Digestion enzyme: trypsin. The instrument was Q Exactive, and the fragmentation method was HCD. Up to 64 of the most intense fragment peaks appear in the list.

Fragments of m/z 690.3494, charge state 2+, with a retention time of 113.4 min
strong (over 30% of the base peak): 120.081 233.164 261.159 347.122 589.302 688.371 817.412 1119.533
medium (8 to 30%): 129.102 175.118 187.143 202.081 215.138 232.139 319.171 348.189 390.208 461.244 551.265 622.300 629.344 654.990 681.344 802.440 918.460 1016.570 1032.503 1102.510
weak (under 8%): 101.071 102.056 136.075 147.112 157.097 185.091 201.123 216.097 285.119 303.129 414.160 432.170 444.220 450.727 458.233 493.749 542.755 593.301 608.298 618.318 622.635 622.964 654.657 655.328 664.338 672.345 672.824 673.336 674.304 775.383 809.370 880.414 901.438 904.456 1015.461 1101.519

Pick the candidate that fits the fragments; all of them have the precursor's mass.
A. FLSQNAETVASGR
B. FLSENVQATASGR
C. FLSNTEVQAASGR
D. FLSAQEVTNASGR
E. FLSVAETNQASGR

Pick C, FLSNTEVQAASGR. Ion matches (b and y): 9 for A, 8 for B, 13 for C, 8 for D and 8 for E.

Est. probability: 0.99
Peak identities: 175.118 (y1) | 232.139 (y2) | 319.171 (y3) | 390.208 (y4) | 461.244 (y5) | 589.302 (y6) | 688.371 (y7) | 817.412 (y8) | 918.460 (y9) | 1032.503 (y10) | 1119.533 (y11) | 261.159 (b2) | 348.189 (b3) | 450.727 (y9-H2O++) | 1101.519 (y11-H2O) | 1102.510 (y11-NH3) | 551.265 (y11-H2O++) | 608.298 (y12-NH3++) | 444.220 (b4-H2O) | 901.438 (b8-H2O) | 233.164 (a2) | 681.344 (precursor-H2O++) | 201.123 (internal LS) | 202.081 (internal SN) | 216.097 (internal NT) | 285.119 (internal SNT-H2O) | 303.129 (internal SNT) | 432.170 (internal SNTE) | 101.071 (immonium Q) | 102.056 (immonium E) | 120.081 (immonium F)